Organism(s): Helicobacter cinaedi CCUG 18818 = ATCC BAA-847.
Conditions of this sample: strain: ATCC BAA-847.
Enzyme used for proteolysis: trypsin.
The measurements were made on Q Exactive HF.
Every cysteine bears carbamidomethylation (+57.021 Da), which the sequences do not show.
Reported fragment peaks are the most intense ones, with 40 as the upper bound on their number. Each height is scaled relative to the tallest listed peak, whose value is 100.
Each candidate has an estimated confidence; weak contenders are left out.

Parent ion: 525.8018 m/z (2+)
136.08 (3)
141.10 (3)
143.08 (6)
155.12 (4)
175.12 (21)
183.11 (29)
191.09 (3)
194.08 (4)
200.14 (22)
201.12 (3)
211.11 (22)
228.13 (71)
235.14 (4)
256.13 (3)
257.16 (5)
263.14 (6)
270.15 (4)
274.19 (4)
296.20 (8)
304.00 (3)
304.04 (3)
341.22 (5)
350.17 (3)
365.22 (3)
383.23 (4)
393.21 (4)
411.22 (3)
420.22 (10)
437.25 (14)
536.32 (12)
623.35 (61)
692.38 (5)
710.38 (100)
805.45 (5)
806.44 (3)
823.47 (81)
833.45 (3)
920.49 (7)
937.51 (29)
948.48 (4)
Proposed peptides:
  LNLSSVYVR, high
Elemental formula: C47H79N13O14
Backbone bonds with an ion: 8 of 8
Taxon: Helicobacter cinaedi
Residues the ladder does not order: none
Fragment annotation:
| m/z | ion |
|---|---|
| 710.38 | y6 |
| 823.47 | y7 |
| 228.13 | b2 |
| 623.35 | y5 |
| 937.51 | y8 |
| 183.11 | internal LS-H2O |
| 200.14 | a2 |
| 211.11 | b2-NH3 |
| 175.12 | y1 |
| 437.25 | y3 |
| 536.32 | y4 |
| 420.22 | y3-NH3 |
| 920.49 | y8-NH3 |
| 263.14 | internal VY |
| 341.22 | b3 |
| 257.16 | y2-NH3 |
| 805.45 | y7-H2O |
| 692.38 | y6-H2O |
| 235.14 | internal VY-CO |
| 274.19 | y2 |
| 350.17 | internal SVY |
| 201.12 | internal LS |
| 411.22 | b4-NH3 |
| 136.08 | Imm-Y |
| 806.44 | y7-NH3 |